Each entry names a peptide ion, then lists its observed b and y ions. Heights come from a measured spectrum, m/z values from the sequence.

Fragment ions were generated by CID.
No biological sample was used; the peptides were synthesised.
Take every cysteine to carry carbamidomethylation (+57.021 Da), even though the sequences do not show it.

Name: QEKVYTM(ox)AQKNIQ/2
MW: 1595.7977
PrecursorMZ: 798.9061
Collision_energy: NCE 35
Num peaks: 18
485.272 5 b4
502.298 10 y4
612.308 5 b10^2
630.357 7 y5
648.335 7 b5
669.330 12 b11^2
670.356 12 y11^2
701.394 10 y6
725.872 100 b12^2
734.877 7 y12^2
749.383 14 b6
848.429 5 y7
949.477 14 y8
967.455 2 b8
1095.514 10 b9
1112.541 17 y9
1211.609 7 y10
1223.609 5 b10

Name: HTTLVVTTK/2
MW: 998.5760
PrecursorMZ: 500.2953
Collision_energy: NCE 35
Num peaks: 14
239.114 52 b2
248.160 10 y2
349.208 19 y3
431.766 10 y8^2
448.277 10 y4
453.246 10 b4
547.345 10 y5
552.314 10 b5
651.382 10 b6
660.429 14 y6
752.430 5 b7
761.477 100 y7
853.478 14 b8
862.524 67 y8

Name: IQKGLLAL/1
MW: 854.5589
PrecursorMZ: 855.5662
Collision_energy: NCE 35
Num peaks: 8
370.245 5 b3
427.266 4 b4
486.329 2 y5
540.350 21 b5
614.424 46 y6
653.434 75 b6
724.472 100 b7
742.482 21 y7

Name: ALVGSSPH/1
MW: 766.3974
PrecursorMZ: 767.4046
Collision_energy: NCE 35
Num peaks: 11
253.130 86 y2
284.197 2 b3
340.162 16 y3
341.218 7 b4
427.194 11 y4
428.250 6 b5
484.215 66 y5
515.282 14 b6
583.283 100 y6
612.335 10 b7
696.367 5 y7

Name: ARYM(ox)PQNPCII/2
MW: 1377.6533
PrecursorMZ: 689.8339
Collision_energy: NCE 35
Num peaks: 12
245.186 1 y2
487.729 2 b8^2
502.269 23 y4
538.244 16 b4
567.745 13 b9^2
616.312 22 y5
624.287 100 b10^2
763.356 7 b6
841.424 13 y7
877.398 30 b7
1134.482 4 b9
1151.522 2 y9

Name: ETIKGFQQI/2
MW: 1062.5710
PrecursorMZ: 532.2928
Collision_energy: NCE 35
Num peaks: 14
231.098 4 b2
260.160 48 y2
344.182 7 b3
388.219 41 y3
402.716 23 b7^2
417.248 6 y7^2
466.745 100 b8^2
472.277 13 b4
592.309 41 y5
676.366 16 b6
720.404 36 y6
804.425 48 b7
833.488 15 y7
932.484 19 b8

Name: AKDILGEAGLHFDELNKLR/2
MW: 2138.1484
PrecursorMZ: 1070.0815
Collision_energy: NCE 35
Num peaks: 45
315.166 2 b3
416.298 4 y3
428.250 5 b4
484.774 2 b10^2
530.341 6 y4
541.334 9 b5
553.304 3 b11^2
586.315 3 y9^2
598.356 6 b6
626.838 3 b12^2
642.857 1 y10^2
643.425 19 y5
671.367 4 y11^2
684.351 2 b13^2
706.886 5 y12^2
727.398 14 b7
771.407 3 y13^2
772.468 86 y6
798.436 14 b8
799.918 12 y14^2
855.457 7 b9
856.460 30 y15^2
887.495 31 y7
913.002 100 y16^2
926.484 2 b17^2
968.541 33 b10
970.515 44 y17^2
983.026 3 b18^2
1034.563 59 y8
1105.600 32 b11
1171.622 89 y9
1252.668 21 b12
1284.706 18 y10
1341.727 70 y11
1367.695 50 b13
1412.765 65 y12
1496.738 9 b14
1541.807 10 y13
1598.828 51 y14
1609.822 7 b15
1711.913 16 y15
1723.865 4 b16
1824.997 2 y16
1851.960 4 b17
1965.044 4 b18

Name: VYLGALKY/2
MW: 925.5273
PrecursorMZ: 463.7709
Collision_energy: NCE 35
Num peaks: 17
182.081 48 y1
247.652 2 y4^2
263.139 54 b2
310.176 6 y2
332.705 3 y6^2
373.234 21 b7^2
376.223 25 b3
414.237 3 y7^2
423.260 15 y3
433.245 4 b4
494.297 5 y4
504.282 8 b5
551.319 48 y5
617.366 26 b6
664.403 100 y6
745.461 73 b7
827.466 5 y7

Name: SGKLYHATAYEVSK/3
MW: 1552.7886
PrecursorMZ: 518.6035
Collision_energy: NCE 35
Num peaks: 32
234.145 9 y2
273.156 5 b3
313.163 2 y5^2
333.213 15 y3
343.685 100 b6^2
379.203 63 b7^2
386.240 12 b4
399.206 4 y7^2
429.727 20 b8^2
434.724 3 y8^2
462.256 7 y4
465.246 24 b9^2
503.254 14 y9^2
546.777 5 b10^2
549.303 11 b5
584.785 21 y10^2
611.299 20 b11^2
625.319 30 y5
641.327 25 y11^2
660.833 17 b12^2
686.362 38 b6
696.356 63 y6
704.349 15 b13^2
705.375 22 y12^2
733.886 3 y13^2
757.399 4 b7
797.404 78 y7
858.447 1 b8
868.441 44 y8
929.484 1 b9
1005.500 1 y9
1221.590 2 b11

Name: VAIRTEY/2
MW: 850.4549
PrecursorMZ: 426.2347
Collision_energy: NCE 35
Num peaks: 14
171.113 29 b2
182.081 41 y1
284.197 3 b3
311.124 2 y2
335.698 12 b6^2
341.182 4 y5^2
376.701 2 y6^2
412.171 6 y3
440.298 7 b4
541.346 5 b5
568.273 18 y4
670.388 69 b6
681.357 100 y5
752.394 19 y6

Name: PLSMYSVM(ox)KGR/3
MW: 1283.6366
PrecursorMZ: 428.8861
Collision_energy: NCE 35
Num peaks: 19
175.119 1 y1
180.621 2 y3^2
211.144 9 b2
232.140 2 y2
254.139 2 y4^2
298.176 2 b3
303.673 2 y5^2
347.189 2 y6^2
360.235 4 y3
494.241 10 y8^2
507.271 8 y4
527.259 1 b9^2
537.757 100 y9^2
555.770 1 b10^2
594.299 26 y10^2
606.339 1 y5
679.312 1 b6
693.371 2 y6
856.435 1 y7